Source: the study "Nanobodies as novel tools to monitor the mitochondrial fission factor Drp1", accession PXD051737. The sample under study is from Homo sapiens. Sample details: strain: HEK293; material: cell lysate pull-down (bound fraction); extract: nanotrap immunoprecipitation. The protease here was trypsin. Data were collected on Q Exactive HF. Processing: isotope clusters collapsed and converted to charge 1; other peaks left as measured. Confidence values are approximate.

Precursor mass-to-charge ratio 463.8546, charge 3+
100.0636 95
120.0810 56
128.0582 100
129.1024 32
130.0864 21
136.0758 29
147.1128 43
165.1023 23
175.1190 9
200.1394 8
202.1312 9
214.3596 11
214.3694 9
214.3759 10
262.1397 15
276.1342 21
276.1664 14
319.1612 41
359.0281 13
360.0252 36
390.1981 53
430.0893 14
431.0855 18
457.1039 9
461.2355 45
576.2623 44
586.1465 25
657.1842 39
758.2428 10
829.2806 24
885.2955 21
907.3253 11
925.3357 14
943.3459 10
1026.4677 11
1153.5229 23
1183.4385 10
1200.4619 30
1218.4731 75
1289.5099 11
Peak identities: 147.1128 is y1 +K | 262.1397 is y2 +D | 319.1612 is y3 +G | 390.1981 is y4 +A | 461.2355 is y5 +A | 576.2623 is y6 +D | 129.1024 is y1-H2O | 130.0864 is y1-NH3 | 120.0810 is imm. F
Best match: TAFQEALDAAGDK, carrying an iron(III) ion in place of three protons (+52.911 Da) at an undetermined site (high, 90%)
Protein: Thioredoxin (TXN, P10599)
Protein positions: 9-21
Protein's organism: Homo sapiens